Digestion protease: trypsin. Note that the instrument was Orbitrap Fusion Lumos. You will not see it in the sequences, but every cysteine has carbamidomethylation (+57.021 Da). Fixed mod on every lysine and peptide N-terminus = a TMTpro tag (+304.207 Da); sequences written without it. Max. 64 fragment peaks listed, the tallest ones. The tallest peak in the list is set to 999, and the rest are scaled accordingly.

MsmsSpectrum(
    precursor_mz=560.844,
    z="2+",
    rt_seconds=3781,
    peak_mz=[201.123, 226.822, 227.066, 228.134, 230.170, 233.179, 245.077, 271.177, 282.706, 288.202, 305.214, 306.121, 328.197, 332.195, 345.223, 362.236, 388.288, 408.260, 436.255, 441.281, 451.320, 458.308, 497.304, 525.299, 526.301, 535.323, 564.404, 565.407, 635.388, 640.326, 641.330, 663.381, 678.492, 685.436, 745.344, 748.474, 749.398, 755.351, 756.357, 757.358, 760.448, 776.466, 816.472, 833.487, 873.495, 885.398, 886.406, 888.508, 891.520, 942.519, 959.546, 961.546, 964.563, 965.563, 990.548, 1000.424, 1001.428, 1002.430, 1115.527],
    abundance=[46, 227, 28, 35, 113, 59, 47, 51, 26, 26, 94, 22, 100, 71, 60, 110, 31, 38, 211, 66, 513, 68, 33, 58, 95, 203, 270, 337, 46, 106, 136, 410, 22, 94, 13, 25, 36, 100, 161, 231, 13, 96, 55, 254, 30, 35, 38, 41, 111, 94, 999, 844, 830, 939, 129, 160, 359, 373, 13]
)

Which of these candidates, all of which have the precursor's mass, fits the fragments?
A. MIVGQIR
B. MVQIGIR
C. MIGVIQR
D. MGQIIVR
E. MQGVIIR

B
Matching the b and y ions to the spectrum gives 4 for A, 9 for B, 2 for C, 2 for D and 4 for E.

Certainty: 0.98
Marked peaks: y2-NH3 = 271.177, y2 = 288.202, intact tag = 305.214, y3-NH3 = 328.197, y3 = 345.223, a1 = 408.260, b1 = 436.255, y4-NH3 = 441.281, y4 = 458.308, b2 = 535.323, a3 = 635.388, b3 = 663.381, y6 = 685.436, a4 = 748.474, b4 = 776.466, b5 = 833.487